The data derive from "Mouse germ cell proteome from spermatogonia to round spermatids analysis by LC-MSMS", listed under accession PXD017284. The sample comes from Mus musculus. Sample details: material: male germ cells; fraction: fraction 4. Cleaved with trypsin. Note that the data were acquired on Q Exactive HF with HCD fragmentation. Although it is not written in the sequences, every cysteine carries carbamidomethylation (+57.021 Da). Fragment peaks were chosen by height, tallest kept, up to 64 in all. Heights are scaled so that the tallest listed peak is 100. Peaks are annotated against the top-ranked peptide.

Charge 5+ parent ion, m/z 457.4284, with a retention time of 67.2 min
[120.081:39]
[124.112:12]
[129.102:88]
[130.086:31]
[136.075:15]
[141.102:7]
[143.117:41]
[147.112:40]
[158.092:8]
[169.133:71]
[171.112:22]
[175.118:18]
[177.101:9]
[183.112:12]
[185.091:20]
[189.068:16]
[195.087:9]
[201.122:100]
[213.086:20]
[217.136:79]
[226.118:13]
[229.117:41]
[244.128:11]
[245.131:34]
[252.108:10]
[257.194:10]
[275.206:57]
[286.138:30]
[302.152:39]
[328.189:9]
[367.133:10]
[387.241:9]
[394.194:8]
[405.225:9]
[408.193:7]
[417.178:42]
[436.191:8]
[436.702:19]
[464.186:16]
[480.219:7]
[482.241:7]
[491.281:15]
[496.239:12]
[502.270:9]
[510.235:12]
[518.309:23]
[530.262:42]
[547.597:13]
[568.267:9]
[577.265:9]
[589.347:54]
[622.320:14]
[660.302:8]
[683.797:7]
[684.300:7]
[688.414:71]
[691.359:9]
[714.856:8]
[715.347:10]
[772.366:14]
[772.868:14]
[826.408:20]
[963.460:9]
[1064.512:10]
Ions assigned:
147.112	y1
275.206	y2
491.281	y4
622.320	y5
826.408	y7
963.460	y8
482.241	y8^2
1064.512	y9
714.856	y13^2
772.366	y14^2
547.597	y15^3
245.131	b2
302.152	b3
530.262	b5
129.102	y1-H2O
130.086	y1-NH3
257.194	y2-H2O
217.136	a2
502.270	a5
252.108	internal GGH
286.138	internal GLD
367.133	internal DGGH
417.178	internal MGLD
464.186	internal PDGGH
120.081	imm. F
772.868	y14^2 M+1
Candidate sequences:
* IMGLDLPDGGHLTHGFMTDKK	99%
Modified residues: none; Elemental formula: C100H159N27O30S2; Theoretical neutral mass: 2282.1188 Da; Precursor error: -5.7 ppm; Share of listed intensity explained: 48%; Bond coverage: 13 of 20; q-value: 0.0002; From protein: Serine hydroxymethyltransferase, cytosolic (Shmt1, P50431); Position in protein: 132-152; Residues whose order the peaks leave open: I1-M2, L4-D5, G9-L12, G15-F16, T18-D19